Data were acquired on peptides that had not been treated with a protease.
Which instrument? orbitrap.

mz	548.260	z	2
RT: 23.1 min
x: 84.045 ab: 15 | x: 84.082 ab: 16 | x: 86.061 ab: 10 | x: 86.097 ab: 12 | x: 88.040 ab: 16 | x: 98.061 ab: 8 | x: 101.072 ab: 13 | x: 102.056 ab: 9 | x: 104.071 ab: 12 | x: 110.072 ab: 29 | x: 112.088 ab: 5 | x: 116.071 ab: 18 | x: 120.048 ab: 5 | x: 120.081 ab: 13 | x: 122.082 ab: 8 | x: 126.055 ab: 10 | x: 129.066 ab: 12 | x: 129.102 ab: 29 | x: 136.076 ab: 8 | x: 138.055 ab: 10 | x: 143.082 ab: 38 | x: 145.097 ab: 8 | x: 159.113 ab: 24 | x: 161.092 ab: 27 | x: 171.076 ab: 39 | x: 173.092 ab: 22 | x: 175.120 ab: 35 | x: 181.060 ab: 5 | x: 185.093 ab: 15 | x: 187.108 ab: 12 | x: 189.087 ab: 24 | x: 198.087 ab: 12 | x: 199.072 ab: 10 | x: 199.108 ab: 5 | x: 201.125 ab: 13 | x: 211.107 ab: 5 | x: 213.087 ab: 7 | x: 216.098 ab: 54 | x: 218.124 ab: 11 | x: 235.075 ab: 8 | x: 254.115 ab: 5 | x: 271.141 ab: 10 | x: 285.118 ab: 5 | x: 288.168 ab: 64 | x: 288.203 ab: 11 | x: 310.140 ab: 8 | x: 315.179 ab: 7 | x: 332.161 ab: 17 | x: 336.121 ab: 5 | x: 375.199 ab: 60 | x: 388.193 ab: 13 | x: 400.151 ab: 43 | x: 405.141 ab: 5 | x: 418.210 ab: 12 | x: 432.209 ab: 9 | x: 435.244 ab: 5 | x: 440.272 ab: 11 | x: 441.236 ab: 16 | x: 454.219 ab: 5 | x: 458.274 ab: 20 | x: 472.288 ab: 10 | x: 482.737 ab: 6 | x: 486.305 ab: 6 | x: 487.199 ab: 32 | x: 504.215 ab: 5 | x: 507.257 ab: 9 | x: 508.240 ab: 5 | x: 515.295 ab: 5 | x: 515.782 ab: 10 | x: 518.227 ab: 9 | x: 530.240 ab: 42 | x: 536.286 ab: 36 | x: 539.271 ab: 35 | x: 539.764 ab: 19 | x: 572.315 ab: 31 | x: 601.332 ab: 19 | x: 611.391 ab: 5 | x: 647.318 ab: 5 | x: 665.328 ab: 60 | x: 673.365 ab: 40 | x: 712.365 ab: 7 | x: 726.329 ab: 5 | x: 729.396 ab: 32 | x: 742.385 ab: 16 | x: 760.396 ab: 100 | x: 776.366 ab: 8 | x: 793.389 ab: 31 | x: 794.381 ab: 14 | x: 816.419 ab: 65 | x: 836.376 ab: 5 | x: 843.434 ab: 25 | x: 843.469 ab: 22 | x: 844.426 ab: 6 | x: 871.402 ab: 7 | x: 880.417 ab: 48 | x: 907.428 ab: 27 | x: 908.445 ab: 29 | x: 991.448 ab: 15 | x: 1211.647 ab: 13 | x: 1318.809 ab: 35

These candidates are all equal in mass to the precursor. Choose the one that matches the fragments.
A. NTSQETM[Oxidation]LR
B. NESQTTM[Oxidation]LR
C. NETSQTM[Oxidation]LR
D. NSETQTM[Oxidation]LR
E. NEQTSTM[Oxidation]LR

NTSQETM[Oxidation]LR, listed as A. Series b and y, matched ions: 8 for A, 4 for B, 4 for C, 4 for D and 4 for E.

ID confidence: near certain
Identified fragments:
ion	m/z
y7-64	816.419
y5	665.328
b2	216.098
y7	880.417
y4	536.286
y1	175.120
y6	793.389
y5-64	601.332
imm(E-18)	84.045
y6-18(2+)	388.193
imm(Q)	101.072
b2-18	198.087
imm(L/I)	86.097
y3-17	418.210
y2	288.203
b2-17	199.072
y4-64	472.288
imm(E)	102.056
y6-17	776.366
y5-18	647.318
y3	435.244
b3-18	285.118
imm(R-17)	112.088